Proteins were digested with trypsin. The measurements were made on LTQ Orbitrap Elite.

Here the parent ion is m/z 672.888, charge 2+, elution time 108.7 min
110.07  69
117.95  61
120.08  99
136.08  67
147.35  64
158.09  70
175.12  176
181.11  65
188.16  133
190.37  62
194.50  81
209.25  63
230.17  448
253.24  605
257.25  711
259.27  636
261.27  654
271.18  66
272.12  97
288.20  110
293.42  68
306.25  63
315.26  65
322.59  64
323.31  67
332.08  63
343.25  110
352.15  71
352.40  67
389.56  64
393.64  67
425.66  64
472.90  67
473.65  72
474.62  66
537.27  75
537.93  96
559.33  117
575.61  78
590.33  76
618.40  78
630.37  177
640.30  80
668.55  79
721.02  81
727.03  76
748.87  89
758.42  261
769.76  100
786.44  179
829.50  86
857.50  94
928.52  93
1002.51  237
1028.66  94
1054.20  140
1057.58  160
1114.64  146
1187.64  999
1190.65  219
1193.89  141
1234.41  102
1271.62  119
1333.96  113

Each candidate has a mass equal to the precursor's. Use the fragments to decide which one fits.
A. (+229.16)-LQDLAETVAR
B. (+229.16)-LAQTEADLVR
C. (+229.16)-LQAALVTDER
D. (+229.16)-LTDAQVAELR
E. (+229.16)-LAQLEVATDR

D fits best. Ion matches (b and y): 3 for A, 3 for B, 3 for C, 11 for D and 3 for E.

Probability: 99%
Identified fragments: 158.09 -> y1-NH3 | 175.12 -> y1 | 230.17 -> whole tag | 271.18 -> y2-NH3 | 288.20 -> y2 | 315.26 -> a1 | 343.25 -> b1 | 559.33 -> b3 | 630.37 -> b4 | 758.42 -> b5 | 786.44 -> y7 | 829.50 -> a6 | 857.50 -> b6 | 928.52 -> b7 | 1002.51 -> y9 | 1057.58 -> b8